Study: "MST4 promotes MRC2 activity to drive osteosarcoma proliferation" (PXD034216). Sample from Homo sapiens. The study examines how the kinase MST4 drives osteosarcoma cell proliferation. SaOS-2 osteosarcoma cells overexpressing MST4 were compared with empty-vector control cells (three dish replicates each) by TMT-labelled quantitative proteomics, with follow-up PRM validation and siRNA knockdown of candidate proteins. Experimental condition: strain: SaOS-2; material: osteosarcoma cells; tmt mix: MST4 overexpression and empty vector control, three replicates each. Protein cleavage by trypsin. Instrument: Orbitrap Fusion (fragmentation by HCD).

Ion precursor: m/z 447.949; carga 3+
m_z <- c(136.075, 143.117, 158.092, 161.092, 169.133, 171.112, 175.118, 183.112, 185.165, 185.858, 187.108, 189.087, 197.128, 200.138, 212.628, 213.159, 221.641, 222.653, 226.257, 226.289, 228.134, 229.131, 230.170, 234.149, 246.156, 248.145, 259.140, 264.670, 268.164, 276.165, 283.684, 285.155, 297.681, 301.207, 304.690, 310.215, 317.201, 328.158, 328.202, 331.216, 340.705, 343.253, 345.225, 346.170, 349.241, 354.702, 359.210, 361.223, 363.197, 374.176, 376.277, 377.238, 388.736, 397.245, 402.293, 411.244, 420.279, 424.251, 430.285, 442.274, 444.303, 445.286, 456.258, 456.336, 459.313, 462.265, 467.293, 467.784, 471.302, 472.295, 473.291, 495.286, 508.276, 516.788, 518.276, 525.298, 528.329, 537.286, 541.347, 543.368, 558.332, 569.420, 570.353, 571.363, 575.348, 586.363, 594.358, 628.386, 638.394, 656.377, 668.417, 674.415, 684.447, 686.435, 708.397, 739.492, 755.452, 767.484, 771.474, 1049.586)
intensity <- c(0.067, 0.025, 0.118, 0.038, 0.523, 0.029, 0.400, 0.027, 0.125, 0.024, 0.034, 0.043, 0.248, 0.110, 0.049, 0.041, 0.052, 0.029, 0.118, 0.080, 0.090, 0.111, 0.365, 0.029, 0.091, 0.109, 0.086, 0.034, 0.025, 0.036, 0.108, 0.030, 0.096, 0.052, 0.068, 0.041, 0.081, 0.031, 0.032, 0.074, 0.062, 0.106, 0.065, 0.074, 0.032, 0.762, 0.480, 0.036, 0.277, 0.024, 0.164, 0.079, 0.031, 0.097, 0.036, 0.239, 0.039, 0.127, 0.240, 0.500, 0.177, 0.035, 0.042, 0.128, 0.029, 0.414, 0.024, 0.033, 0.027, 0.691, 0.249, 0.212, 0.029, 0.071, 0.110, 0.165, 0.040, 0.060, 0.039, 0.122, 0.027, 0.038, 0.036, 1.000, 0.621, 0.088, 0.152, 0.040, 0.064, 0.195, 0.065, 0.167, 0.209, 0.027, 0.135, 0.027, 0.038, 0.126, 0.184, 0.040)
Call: (tmt)-EIVPVLVSTR
Match probability: 99%
Competing matches: -
Formula: C58[13C]4H109N14[15N]O17
Theoretical neutral mass: 1340.8230 Da
Backbone bonds with an ion: 9 of 9
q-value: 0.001
Stretches of unproven order: none
Fragment matches:
mz,ion
158.092,y1-NH3
161.092,int ST-CO
169.133,int VP-CO
175.118,y1
185.165,int IV-CO
187.108,int VS
189.087,int ST
197.128,int VP
213.159,int IV
230.170,intact tag
259.140,y2-NH3
276.165,y2
331.216,a1
346.170,y3-NH3
359.210,b1
363.197,y3
442.274,precursor-NH3 3+
444.303,a2
462.265,y4
472.295,b2
543.368,a3
571.363,b3
575.348,y5
668.417,b4
674.415,y6
739.492,a5
767.484,b5
771.474,y7